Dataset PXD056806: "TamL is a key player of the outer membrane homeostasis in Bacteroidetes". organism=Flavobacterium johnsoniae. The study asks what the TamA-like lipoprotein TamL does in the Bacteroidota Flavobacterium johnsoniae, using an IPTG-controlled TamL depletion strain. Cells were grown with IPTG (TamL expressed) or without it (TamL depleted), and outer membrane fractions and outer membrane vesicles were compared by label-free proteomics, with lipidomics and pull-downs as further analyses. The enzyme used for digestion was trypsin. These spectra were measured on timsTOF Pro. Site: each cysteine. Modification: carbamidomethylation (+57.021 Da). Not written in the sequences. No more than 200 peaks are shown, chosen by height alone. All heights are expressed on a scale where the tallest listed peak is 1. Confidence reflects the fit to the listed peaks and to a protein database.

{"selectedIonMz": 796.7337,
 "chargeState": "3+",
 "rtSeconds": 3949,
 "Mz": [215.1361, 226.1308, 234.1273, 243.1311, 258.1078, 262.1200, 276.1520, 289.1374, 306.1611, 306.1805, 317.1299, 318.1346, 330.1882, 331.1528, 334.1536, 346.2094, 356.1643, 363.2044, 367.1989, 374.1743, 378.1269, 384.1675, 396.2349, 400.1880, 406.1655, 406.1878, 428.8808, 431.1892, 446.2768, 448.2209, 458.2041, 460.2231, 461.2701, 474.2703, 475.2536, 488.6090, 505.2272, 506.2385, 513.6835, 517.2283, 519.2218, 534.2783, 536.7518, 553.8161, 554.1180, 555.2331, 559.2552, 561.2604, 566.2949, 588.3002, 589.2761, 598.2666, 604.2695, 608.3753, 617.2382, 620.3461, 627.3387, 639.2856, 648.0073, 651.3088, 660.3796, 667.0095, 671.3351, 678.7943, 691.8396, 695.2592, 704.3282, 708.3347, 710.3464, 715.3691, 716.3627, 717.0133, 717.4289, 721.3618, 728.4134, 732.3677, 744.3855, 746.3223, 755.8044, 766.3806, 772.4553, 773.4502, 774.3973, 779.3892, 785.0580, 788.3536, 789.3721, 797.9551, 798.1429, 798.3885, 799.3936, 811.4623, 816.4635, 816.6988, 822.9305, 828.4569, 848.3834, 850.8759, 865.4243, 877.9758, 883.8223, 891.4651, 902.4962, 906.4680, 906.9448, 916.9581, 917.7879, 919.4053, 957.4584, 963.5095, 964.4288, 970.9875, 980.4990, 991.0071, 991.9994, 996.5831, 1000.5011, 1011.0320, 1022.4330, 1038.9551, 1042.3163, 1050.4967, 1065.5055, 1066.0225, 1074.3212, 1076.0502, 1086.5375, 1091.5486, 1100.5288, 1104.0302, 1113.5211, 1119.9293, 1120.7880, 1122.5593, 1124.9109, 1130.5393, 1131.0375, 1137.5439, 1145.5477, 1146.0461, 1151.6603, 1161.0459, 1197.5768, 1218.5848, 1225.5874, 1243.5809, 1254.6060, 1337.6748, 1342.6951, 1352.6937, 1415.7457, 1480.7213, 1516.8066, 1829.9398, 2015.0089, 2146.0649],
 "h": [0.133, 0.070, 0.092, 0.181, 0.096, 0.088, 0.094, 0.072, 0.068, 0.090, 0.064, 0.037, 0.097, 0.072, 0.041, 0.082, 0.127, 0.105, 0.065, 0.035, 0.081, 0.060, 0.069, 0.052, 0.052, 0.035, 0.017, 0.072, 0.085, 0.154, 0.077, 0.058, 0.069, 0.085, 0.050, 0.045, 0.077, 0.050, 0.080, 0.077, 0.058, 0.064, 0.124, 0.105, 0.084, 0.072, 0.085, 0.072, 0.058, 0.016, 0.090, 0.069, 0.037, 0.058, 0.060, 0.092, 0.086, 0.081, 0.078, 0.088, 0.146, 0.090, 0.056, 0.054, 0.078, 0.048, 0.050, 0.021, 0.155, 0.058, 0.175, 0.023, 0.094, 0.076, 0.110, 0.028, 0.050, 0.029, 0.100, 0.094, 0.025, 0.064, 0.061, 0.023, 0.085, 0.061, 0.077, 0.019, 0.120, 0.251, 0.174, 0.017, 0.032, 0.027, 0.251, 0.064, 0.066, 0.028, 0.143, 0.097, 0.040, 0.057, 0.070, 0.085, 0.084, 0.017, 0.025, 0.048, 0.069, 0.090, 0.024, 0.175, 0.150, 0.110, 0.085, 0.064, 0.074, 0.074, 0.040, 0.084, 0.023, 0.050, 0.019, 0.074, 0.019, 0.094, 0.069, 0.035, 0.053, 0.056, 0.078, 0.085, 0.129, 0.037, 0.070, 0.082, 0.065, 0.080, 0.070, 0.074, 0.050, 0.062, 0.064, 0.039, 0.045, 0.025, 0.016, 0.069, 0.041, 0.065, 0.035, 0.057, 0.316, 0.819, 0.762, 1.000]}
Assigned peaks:
y3 +AQK	346.2094
y4 +E	475.2536
y6^2 +LA	330.1882
y7 +L	772.4553
y10 +HLE	1151.6603
y12 +YT	1415.7457
y13 +T	1516.8066
y14^2 +Q	822.9305
y16 +GQ	1829.9398
y18 +GQ	2015.0089
y19 +M	2146.0649
b2 +EI	243.1311
b3 +M	374.1743
b4 +G	431.1892
b5 +Q	559.2552
b15^2	865.4243
b17^2 +LA	957.4584
y9-H2O	996.5831
y16-H2O^2	906.4680
y16-NH3^2	906.9448
y17-NH3^2	970.9875
b3-H2O	356.1643
b6-H2O	598.2666
b12-H2O^2	678.7943
a2	215.1361
internal-MGQ	317.1299
Matches:
1. EIMGQGQQTYTHLELLAEAQK (prob. 0.90)
Error: +0.1 ppm; Backbone bonds with an ion: 12 of 20; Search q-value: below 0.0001; Protein match: Uncharacterized protein (Fjoh_0752, A5FLY0)